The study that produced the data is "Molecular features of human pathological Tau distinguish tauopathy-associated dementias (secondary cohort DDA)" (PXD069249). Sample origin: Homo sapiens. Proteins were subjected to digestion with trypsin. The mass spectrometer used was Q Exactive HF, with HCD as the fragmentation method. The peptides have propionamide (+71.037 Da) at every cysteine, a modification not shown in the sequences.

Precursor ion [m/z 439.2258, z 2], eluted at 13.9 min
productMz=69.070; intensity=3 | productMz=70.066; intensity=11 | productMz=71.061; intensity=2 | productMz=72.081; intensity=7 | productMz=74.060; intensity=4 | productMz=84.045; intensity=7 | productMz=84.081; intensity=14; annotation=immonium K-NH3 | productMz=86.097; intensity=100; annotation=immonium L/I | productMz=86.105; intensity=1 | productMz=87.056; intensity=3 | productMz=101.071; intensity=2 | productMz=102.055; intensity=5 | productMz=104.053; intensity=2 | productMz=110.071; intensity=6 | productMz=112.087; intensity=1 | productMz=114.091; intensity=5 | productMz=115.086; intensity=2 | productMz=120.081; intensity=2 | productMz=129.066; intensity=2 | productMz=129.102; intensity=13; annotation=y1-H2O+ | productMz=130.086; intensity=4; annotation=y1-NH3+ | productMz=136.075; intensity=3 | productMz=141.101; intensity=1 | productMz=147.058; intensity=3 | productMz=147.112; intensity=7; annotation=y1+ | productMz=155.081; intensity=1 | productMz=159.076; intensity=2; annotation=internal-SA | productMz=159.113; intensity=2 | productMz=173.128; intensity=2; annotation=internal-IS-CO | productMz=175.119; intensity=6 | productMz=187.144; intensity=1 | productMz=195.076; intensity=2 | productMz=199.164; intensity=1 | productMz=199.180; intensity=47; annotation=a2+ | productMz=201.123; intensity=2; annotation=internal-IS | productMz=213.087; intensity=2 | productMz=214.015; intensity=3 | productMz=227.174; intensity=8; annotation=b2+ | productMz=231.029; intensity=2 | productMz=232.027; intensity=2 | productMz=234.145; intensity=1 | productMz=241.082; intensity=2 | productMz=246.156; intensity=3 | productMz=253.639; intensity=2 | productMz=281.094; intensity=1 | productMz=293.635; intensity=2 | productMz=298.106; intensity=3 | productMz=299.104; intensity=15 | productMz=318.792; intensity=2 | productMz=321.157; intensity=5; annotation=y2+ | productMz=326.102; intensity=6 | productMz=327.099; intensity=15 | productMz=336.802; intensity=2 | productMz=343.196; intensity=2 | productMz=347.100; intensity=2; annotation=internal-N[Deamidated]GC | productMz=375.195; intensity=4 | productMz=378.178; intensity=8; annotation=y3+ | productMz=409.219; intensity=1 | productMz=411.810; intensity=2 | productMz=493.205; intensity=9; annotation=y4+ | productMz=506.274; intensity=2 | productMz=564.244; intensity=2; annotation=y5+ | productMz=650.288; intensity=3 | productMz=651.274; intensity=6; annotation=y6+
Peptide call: IISAN[Deamidated]GCK
Confidence: very high
Mods: deamidation on N5; Elemental formula: C36H64N10O13S; Calculated mass: 876.4375 Da; Explained intensity: 59%; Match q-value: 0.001; Protein: Sodium/potassium-transporting ATPase subunit alpha-1 (ATP1A1, P05023); Protein's organism: Homo sapiens; Precursor neutral mass: 876.437 Da